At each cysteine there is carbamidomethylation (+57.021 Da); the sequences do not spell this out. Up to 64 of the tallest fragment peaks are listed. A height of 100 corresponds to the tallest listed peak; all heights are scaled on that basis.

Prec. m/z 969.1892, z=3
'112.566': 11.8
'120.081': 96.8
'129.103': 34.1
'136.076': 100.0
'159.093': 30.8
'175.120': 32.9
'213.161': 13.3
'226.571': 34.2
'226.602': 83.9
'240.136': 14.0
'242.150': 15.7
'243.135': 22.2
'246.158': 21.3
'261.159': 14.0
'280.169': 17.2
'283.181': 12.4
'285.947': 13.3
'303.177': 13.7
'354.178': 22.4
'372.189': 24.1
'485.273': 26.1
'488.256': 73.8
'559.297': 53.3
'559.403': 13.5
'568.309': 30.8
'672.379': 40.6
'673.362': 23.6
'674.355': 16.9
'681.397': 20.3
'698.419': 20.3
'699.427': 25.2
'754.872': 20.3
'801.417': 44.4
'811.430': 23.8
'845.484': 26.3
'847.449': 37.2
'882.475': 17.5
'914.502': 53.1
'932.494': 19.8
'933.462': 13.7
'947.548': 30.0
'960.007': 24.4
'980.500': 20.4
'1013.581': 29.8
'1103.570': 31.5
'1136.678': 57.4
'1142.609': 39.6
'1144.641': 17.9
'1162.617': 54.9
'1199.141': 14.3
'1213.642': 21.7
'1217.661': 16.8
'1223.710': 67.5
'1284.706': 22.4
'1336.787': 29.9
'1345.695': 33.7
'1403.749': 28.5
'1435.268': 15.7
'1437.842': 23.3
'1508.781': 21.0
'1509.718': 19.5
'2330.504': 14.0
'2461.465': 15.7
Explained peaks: none
Proposed peptides: not identified
Measured neutral mass: 2904.546 Da

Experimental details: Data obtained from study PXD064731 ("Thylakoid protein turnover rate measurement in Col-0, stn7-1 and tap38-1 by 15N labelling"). The sample originates from Arabidopsis thaliana. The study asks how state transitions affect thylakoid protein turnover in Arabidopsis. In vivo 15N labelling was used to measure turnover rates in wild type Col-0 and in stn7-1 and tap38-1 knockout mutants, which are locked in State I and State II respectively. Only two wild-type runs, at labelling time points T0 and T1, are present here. Sample details: strain: Col-0; genotype: wild type; treatment: 15N metabolic labelling. For digestion, trypsin was used. Peptides were fragmented with HCD and the spectra were recorded on Orbitrap Exploris 240.